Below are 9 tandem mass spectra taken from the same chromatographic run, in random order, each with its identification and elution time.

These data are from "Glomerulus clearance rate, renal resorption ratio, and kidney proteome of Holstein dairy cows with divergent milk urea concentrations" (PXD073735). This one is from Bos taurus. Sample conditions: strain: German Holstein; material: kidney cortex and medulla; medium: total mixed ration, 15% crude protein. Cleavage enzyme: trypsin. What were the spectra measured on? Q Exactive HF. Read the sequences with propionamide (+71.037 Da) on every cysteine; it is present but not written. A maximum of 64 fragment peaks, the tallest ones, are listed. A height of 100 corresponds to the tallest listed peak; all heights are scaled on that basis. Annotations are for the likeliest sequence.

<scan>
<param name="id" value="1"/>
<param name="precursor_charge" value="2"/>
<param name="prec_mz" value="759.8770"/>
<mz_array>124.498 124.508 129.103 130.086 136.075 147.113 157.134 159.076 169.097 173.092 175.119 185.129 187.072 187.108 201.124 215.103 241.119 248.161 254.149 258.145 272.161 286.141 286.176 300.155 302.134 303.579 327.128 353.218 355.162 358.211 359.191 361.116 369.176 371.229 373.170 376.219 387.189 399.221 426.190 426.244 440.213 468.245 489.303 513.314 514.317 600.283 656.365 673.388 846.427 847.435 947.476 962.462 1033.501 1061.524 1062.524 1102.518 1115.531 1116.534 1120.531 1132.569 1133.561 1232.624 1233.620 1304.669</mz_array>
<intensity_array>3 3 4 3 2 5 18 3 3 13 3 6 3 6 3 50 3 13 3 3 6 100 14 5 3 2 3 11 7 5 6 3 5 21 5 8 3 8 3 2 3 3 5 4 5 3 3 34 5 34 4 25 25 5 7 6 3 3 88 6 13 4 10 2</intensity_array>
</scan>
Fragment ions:
- 147.113: y(1) +K
- 248.161: y(2) +T
- 376.219: y(3) +Q
- 489.303: y(4) +L
- 673.388: y(6) +PS
- 847.435: y(7) +C
- 962.462: y(8) +D
- 1033.501: y(9) +A
- 1120.531: y(10) +S
- 1233.620: y(11) +I
- 215.103: b(2) +VD
- 286.141: b(3) +A
- 399.221: b(4) +I
- 129.103: y(1)-18
- 130.086: y(1)-17
- 358.211: y(3)-18
- 359.191: y(3)-17
- 656.365: y(6)-17
- 1102.518: y(10)-18
- 468.245: b(5)-18
- 187.108: a(2)
- 258.145: a(3)
- 371.229: a(4)
- 157.134: int AI-28
- 159.076: int SA
- 185.129: int AI
- 187.072: int DA
- 201.124: int IS
- 254.149: int AIS-18
- 272.161: int AIS
- 300.155: int DAI
- 361.116: int ADC
- 387.189: int DAIS
Rank 1: VDAISADCPSLQTK
Estimated confidence: near certain, 99%
Close rivals: none
tR = 41.9 min

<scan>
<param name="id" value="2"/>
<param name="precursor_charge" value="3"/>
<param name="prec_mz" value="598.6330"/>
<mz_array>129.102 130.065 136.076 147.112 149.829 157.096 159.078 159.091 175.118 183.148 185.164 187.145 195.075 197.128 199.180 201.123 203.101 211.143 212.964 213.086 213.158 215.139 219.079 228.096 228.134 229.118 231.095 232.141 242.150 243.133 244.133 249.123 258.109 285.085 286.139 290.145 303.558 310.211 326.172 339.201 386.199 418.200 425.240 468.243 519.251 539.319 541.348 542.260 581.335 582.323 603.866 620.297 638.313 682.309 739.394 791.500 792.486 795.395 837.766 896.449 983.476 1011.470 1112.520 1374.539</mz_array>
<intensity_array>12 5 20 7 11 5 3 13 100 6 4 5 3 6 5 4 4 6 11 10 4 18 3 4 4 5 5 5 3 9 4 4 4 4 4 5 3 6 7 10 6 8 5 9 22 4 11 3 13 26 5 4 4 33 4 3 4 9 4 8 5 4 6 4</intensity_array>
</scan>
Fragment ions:
- 175.118: y(1) +R
- 290.145: y(2) +D
- 418.200: y(3) +Q
- 519.251: y(4) +T
- 682.309: y(5) +Y
- 795.395: y(6) +L
- 896.449: y(7) +T
- 983.476: y(8) +S
- 1112.520: y(9) +E
- 231.095: b(2) +ET
- 213.086: b(2)-18
- 326.172: b(3)-18
- 203.101: a(2)
- 183.148: int IP-28
- 187.145: int TI-28
- 197.128: int TI-18
- 211.143: int IP
- 215.139: int TI
- 242.150: int LQ
- 258.109: int QE
- 339.201: int PLQ
- 468.243: int PLQE
- 136.076: imm(Y)
Rank 1: ETIPLQESTLYTQDR
Estimated confidence: near certain, 99%
Close rivals: none
tR = 54.8 min

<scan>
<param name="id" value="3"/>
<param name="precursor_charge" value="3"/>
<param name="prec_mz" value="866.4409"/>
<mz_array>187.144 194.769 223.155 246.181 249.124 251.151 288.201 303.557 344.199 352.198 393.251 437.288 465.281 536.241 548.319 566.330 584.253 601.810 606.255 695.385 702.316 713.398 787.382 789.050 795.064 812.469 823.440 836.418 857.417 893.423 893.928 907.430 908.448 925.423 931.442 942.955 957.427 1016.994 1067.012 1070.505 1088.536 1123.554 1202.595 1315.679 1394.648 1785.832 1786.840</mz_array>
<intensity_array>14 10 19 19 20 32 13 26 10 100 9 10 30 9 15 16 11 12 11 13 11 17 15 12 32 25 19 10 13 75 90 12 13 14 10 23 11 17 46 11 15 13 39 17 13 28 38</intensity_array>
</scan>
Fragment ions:
- 246.181: y(2) +VK
- 393.251: y(3) +F
- 823.440: y(7)
- 1088.536: y(9) +HQ
- 1202.595: y(11) +GG
- 601.810: y(11)(2+)
- 1315.679: y(12) +I
- 787.382: y(14)(2+) +EE
- 1785.832: y(16) +PD
- 893.423: y(16)(2+)
- 942.955: y(17)(2+) +V
- 1067.012: y(19)(2+) +TF
- 1123.554: y(20)(2+) +L
- 795.064: y(21)(3+) +H
- 352.198: b(3) +TIH
- 465.281: b(4) +L
- 566.330: b(5) +T
- 713.398: b(6) +F
- 812.469: b(7) +V
- 548.319: b(5)-18
- 695.385: b(6)-18
- 907.430: b(17)-18(2+)
- 187.144: a(2)
- 437.288: a(4)
- 223.155: int IH-28
- 249.124: int TF
- 251.151: int IH
- 344.199: int FVP
- 584.253: int PDEEI
- 893.928: y(16)(2+) 13C
- 1786.840: y(16) 13C
Rank 1: TIHLTFVPDEEIGGHQGMELFVK
Estimated confidence: near certain, 99%
Close rivals: none
tR = 74.3 min

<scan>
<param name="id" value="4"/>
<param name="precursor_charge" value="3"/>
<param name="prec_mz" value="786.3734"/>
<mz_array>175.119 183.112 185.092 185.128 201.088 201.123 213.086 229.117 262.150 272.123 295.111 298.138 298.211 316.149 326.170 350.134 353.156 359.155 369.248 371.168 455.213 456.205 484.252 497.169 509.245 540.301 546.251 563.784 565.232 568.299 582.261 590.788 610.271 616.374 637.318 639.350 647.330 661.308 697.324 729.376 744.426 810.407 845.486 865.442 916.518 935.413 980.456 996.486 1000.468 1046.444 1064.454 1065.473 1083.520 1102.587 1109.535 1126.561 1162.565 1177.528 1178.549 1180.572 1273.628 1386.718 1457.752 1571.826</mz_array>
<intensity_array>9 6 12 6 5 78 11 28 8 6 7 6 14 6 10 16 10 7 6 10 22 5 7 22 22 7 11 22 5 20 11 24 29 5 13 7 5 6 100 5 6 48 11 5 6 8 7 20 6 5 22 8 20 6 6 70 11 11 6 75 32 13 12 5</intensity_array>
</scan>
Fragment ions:
- 175.119: y(1) +R
- 509.245: y(4) +GNY
- 697.324: y(6) +ST
- 810.407: y(7) +L
- 996.486: y(8) +W
- 1083.520: y(9) +S
- 1180.572: y(10) +P
- 590.788: y(10)(2+)
- 647.330: y(11)(2+) +L
- 350.134: b(3) +SDF
- 497.169: b(4) +M(ox)
- 935.413: b(8)
- 1064.454: b(9) +E
- 1162.565: y(10)-18
- 546.251: b(5)-64
- 1046.444: b(9)-18
- 183.112: int LS-18
- 185.092: int PS
- 201.123: int LS
- 213.086: int PD
- 295.111: int FM(ox)
- 326.170: int LPD
- 371.168: int PSW
- 455.213: int PDLE
- 484.252: int LPSW
- 568.299: int PDLEL
Rank 1: SDFM(ox)LPDLELPSWLSTGNYR
Estimated confidence: near certain, 99%
Close rivals: none
Apparently also in the isolation window: DLSSAEAILALFPENFHQNLK, charge 3, m/z 786.41; its peaks: b(2) 229.117, b(3) 316.149, y(9) 1126.561, y(10) 1273.628, y(11) 1386.718, b(14) 1457.752
tR = 83.6 min

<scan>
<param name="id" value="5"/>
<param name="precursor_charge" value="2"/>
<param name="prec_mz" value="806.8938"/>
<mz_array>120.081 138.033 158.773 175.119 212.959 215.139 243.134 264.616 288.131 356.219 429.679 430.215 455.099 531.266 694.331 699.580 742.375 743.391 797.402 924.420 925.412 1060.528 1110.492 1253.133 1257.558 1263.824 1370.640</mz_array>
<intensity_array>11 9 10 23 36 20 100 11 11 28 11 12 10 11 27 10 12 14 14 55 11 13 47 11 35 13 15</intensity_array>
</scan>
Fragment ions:
- 175.119: y(1) +R
- 531.266: y(4) +QNN
- 694.331: y(5) +Y
- 924.420: y(7) +TE
- 1110.492: y(8) +W
- 1257.558: y(9) +F
- 1370.640: y(10) +L
- 243.134: b(2) +IE
- 356.219: b(3) +L
- 215.139: a(2)
- 120.081: imm(F)
Rank 1: IELFWTEYQNNR
Estimated confidence: near certain, 99%
Close rivals: none
tR = 70.9 min

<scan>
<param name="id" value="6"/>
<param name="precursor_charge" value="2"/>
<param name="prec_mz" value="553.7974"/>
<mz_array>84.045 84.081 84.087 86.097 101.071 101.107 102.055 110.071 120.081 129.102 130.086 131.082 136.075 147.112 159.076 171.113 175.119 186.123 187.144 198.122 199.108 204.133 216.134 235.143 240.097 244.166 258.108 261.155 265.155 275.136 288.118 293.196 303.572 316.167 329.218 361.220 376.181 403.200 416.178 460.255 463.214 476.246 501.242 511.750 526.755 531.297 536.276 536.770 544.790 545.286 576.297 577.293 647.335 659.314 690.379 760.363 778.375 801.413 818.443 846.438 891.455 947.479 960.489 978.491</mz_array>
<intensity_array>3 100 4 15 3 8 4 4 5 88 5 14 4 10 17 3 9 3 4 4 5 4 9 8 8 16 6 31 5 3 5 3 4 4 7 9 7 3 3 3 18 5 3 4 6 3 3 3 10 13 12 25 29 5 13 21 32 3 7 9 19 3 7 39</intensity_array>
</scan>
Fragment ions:
- 147.112: y(1) +K
- 204.133: y(2) +G
- 261.155: y(3) +G
- 376.181: y(4) +D
- 463.214: y(5) +S
- 576.297: y(6) +L
- 647.335: y(7) +A
- 778.375: y(8) +M
- 891.455: y(9) +I
- 978.491: y(10) +S
- 216.134: b(2) +KS
- 329.218: b(3) +I
- 460.255: b(4) +M
- 531.297: b(5) +A
- 846.438: b(8) +LSD
- 960.489: b(10) +GG
- 129.102: y(1)-18
- 130.086: y(1)-17
- 186.123: y(2)-18
- 760.363: y(8)-18
- 198.122: b(2)-18
- 199.108: b(2)-17
- 101.107: a(1)
- 818.443: a(8)
- 544.790: precursor-18(2+)
- 545.286: precursor-17(2+)
- 316.167: int IMA
- 403.200: int SIMA
- 84.081: imm(K-17)
- 86.097: imm(L/I)
Rank 1: KSIMALSDGGK
Estimated confidence: near certain, 99%
Close rivals: none
Apparently also in the isolation window: SAEQITDSVR, charge 2, m/z 553.28; its peaks: b(2) 159.076, y(1) 175.119, b(3) 288.118, y(3) 361.220, b(4) 416.178, y(4) 476.246, y(5) 577.293, y(6) 690.379, y(8) 947.479
tR = 27.4 min

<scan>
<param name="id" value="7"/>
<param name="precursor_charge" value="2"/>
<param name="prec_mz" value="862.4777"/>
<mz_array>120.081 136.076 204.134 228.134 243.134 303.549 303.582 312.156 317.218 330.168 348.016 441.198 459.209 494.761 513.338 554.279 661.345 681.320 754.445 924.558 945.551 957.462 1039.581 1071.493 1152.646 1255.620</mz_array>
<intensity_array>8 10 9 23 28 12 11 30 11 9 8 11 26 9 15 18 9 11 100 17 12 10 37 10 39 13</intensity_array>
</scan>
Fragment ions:
- 204.134: y(2) +GK
- 317.218: y(3) +L
- 513.338: y(5) +PV
- 754.445: y(8) +PGS
- 924.558: y(10) +GL
- 1039.581: y(11) +D
- 1152.646: y(12) +I
- 330.168: b(3) +ESL
- 459.209: b(4) +E
- 312.156: b(3)-18
- 441.198: b(4)-18
- 554.279: b(5)-18
- 243.134: int LE
Rank 1: ESLEIIDGLPGSPVLGK
Estimated confidence: near certain, 99%
Close rivals: none
tR = 78.4 min

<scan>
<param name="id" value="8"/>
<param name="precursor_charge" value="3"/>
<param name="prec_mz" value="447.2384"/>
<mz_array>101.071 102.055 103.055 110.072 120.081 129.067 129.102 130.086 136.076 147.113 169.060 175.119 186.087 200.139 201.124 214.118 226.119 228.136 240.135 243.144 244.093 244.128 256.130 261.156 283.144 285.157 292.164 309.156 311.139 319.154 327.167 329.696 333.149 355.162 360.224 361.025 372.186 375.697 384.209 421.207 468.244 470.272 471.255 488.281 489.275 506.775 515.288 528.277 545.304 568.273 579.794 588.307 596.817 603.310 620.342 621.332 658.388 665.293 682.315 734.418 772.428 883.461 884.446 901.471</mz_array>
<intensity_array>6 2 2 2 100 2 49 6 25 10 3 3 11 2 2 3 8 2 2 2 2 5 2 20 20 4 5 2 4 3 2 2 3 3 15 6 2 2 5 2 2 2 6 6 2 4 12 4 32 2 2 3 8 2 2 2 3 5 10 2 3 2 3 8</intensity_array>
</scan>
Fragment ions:
- 147.113: y(1) +K
- 261.156: y(2) +N
- 360.224: y(3) +V
- 488.281: y(4) +Q
- 545.304: y(5) +G
- 658.388: y(6) +L
- 329.696: y(6)(2+)
- 772.428: y(7) +N
- 901.471: y(8) +E
- 515.288: y(9)(2+) +K
- 596.817: y(10)(2+) +Y
- 311.139: b(2) +FY
- 568.273: b(4) +KE
- 682.315: b(5) +N
- 129.102: y(1)-18
- 130.086: y(1)-17
- 243.144: y(2)-18
- 244.128: y(2)-17
- 470.272: y(4)-18
- 471.255: y(4)-17
- 528.277: y(5)-17
- 883.461: y(8)-18
- 884.446: y(8)-17
- 506.775: y(9)-17(2+)
- 665.293: b(5)-17
- 333.149: b(5)-17(2+)
- 283.144: a(2)
- 186.087: int GQ
- 200.139: int NL-28
- 214.118: int VN
- 228.136: int NL
- 244.093: int EN
- 285.157: int NLG
- 292.164: int YK
- 372.186: int KEN
- 421.207: int YKE
- 101.071: imm(Q)
- 102.055: imm(E)
- 120.081: imm(F)
- 136.076: imm(Y)
Rank 1: FYKENLGQVNK
Estimated confidence: near certain, 99%
Close rivals: none
tR = 25.1 min

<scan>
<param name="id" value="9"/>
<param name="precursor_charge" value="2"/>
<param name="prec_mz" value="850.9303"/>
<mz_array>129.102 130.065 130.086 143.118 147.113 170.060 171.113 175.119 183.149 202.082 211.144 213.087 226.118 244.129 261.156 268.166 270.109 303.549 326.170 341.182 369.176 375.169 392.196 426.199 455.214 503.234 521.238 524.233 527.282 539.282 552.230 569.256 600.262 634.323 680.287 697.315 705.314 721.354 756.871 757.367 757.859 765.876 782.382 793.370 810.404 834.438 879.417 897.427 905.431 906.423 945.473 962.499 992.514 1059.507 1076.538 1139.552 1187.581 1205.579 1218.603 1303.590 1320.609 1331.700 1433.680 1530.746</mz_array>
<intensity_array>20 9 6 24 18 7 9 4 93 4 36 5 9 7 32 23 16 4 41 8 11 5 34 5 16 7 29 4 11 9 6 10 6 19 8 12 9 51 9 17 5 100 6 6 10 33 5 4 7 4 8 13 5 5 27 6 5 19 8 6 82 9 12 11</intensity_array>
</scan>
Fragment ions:
- 147.113: y(1) +K
- 261.156: y(2) +N
- 392.196: y(3) +M
- 521.238: y(4) +E
- 634.323: y(5) +L
- 721.354: y(6) +S
- 834.438: y(7) +L
- 962.499: y(8) +Q
- 1076.538: y(9) +N
- 1205.579: y(10) +E
- 1320.609: y(11) +D
- 1433.680: y(12) +I
- 1530.746: y(13) +P
- 765.876: y(13)(2+)
- 171.113: b(2) +GL
- 268.166: b(3) +P
- 129.102: y(1)-18
- 130.086: y(1)-17
- 244.129: y(2)-17
- 375.169: y(3)-17
- 945.473: y(8)-17
- 1059.507: y(9)-17
- 1187.581: y(10)-18
- 1303.590: y(11)-17
- 756.871: y(13)-18(2+)
- 757.367: y(13)-17(2+)
- 143.118: a(2)
- 183.149: int LP-28
- 211.144: int LP
- 326.170: int PID
- 455.214: int PIDE
- 569.256: int PIDEN
- 697.315: int PIDENQ
Rank 1: GLPIDENQLSLEMNK
Estimated confidence: near certain, 99%
Close rivals: none
tR = 64.9 min